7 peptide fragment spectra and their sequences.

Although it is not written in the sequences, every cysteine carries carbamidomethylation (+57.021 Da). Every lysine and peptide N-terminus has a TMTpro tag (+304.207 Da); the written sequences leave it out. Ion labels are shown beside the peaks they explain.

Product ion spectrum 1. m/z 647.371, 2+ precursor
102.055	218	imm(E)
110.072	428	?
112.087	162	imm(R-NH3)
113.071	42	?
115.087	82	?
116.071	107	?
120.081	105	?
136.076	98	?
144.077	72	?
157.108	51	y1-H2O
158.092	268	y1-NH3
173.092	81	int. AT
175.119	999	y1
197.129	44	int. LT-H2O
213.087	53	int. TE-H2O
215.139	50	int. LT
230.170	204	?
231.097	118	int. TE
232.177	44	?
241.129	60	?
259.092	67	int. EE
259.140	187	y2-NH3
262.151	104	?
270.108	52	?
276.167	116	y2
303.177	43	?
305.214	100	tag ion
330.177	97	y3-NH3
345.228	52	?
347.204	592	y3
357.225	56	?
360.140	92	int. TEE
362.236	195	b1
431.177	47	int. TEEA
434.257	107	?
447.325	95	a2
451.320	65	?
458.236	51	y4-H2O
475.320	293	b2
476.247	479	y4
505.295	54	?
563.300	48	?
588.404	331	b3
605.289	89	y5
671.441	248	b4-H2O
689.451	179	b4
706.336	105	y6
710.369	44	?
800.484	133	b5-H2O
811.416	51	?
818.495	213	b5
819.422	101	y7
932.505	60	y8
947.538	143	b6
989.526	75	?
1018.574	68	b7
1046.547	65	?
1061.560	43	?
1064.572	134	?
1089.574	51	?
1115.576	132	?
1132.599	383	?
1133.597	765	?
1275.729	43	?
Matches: {"GLLTEEATR": "very high, 99%"}
Modified residues: only the fixed ones
Calculated monoisotopic mass: 1292.7261 Da
Explained intensity: 63%
Measured neutral mass: 1292.727 Da

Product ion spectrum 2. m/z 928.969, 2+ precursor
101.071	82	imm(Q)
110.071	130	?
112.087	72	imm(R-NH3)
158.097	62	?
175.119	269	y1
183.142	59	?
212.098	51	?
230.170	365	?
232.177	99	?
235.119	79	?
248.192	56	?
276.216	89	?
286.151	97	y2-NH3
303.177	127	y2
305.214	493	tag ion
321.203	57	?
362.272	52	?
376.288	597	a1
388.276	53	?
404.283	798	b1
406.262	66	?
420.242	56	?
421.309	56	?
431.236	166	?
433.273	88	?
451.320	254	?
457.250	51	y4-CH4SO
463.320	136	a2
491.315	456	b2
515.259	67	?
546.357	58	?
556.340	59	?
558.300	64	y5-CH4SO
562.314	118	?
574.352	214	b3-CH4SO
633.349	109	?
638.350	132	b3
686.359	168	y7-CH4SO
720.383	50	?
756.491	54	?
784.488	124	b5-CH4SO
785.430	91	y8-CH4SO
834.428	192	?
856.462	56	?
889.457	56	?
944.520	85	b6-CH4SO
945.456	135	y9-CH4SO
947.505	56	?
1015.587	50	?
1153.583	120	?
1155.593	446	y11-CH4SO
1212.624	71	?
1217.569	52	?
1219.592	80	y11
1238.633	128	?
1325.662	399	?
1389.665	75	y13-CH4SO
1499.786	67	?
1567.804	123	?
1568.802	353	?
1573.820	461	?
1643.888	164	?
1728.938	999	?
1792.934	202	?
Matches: {"VSM(ox)PICVGATAM(ox)QR": "high, 90%"}
Modified residues: oxidation on M3 and oxidation on M12
Calculated monoisotopic mass: 1855.9279 Da
Explained intensity: 45%
Measured neutral mass: 1855.923 Da

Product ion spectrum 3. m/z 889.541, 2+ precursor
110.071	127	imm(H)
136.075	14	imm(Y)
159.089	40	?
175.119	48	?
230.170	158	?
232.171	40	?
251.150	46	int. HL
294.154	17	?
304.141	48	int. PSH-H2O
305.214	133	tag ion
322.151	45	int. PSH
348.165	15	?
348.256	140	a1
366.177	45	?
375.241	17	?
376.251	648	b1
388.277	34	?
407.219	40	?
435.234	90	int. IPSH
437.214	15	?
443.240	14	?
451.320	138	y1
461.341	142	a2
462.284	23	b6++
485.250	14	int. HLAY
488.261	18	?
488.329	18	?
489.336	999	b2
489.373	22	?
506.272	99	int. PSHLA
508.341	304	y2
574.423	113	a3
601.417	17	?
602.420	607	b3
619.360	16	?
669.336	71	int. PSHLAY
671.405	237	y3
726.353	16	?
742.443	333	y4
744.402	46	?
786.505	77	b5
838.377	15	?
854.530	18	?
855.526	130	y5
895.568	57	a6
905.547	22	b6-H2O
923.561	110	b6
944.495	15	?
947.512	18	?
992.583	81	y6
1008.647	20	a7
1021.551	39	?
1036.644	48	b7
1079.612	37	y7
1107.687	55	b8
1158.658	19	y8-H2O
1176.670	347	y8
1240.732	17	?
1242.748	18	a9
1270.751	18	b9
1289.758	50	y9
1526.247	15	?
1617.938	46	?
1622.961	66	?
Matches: {"AIIPSHLAYGK": "very high, 99%"}
Modified residues: only the fixed ones
Calculated monoisotopic mass: 1777.0747 Da
Explained intensity: 86%
Measured neutral mass: 1777.067 Da

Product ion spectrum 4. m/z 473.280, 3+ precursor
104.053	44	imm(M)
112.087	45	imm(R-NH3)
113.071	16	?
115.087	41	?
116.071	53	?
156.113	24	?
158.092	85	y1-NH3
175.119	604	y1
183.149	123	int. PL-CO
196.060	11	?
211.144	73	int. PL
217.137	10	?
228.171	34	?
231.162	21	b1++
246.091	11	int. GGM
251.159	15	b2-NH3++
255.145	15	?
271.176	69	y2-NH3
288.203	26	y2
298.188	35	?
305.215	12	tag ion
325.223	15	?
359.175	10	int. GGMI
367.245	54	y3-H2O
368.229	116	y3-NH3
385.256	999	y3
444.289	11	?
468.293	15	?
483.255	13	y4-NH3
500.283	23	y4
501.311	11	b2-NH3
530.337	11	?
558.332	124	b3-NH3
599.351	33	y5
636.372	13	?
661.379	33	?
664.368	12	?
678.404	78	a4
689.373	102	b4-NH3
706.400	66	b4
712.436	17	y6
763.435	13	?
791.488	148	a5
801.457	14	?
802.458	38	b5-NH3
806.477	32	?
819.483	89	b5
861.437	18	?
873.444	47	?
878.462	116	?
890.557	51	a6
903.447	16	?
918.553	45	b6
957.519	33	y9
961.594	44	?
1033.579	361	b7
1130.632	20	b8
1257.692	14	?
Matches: {"RGGMIVDPLR": "very high, 99%"}
Modified residues: only the fixed ones
Calculated monoisotopic mass: 1416.8196 Da
Explained intensity: 84%
Measured neutral mass: 1416.818 Da

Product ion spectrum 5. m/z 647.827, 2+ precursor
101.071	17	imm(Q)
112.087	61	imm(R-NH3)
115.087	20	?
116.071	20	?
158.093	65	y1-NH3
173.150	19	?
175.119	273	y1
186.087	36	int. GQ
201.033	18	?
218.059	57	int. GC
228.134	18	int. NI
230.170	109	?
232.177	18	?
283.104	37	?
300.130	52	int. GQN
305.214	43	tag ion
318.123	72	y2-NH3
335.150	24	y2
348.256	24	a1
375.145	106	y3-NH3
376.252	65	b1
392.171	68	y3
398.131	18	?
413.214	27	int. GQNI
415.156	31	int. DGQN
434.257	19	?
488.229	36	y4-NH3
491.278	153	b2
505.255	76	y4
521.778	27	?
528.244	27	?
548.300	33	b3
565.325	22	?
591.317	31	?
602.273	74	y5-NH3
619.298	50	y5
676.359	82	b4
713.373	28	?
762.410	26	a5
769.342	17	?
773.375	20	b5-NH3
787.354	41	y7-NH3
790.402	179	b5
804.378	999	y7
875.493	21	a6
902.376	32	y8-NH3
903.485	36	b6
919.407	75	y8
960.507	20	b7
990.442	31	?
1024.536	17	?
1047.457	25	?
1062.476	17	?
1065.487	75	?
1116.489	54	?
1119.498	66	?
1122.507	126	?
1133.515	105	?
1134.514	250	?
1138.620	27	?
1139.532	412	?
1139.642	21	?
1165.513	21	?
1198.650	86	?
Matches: {"ADGQNIGCR": "very high, 99%"}
Modified residues: only the fixed ones
Calculated monoisotopic mass: 1293.6420 Da
Explained intensity: 63%
Measured neutral mass: 1293.639 Da

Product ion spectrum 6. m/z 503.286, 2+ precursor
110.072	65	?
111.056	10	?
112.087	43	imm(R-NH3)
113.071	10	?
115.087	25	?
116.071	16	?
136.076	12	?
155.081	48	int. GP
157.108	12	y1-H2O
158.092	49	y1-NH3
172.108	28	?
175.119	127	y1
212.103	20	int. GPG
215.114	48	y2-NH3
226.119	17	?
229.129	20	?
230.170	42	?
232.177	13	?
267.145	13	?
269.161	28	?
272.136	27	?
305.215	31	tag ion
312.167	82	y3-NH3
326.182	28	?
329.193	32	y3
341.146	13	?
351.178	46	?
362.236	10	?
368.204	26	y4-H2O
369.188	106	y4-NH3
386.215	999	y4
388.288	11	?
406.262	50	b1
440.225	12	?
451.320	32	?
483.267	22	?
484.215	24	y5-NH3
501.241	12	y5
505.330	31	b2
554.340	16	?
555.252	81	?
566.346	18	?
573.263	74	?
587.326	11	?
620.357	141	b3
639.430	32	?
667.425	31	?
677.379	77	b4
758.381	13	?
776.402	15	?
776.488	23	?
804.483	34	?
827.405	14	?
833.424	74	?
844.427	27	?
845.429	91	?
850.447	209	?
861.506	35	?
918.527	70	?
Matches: {"TVDGPGR": "very high, 99%"}
Modified residues: only the fixed ones
Calculated monoisotopic mass: 1004.5575 Da
Explained intensity: 59%
Measured neutral mass: 1004.557 Da

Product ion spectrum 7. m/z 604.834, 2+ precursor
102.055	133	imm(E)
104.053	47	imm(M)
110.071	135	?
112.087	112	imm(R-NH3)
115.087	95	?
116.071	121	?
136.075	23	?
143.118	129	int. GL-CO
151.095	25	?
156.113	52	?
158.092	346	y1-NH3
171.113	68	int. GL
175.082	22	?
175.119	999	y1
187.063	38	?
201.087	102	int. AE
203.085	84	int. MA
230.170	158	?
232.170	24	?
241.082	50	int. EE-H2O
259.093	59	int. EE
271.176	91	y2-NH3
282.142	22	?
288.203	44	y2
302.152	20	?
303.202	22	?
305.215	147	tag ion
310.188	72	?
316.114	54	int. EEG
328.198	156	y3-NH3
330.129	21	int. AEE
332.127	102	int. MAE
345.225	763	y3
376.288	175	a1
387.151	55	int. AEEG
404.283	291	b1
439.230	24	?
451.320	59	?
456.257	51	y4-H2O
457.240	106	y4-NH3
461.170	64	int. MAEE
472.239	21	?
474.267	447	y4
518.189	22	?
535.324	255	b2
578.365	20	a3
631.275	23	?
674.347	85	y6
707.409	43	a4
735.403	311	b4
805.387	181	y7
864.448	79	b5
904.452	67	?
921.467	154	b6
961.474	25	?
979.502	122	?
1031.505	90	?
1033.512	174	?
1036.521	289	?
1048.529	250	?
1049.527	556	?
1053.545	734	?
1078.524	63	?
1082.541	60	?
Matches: {"VMAEEGLR": "very high, 99%"}
Modified residues: only the fixed ones
Calculated monoisotopic mass: 1207.6555 Da
Explained intensity: 63%
Measured neutral mass: 1207.653 Da

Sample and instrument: Taxonomy: Homo sapiens. Enzyme used for proteolysis: trypsin.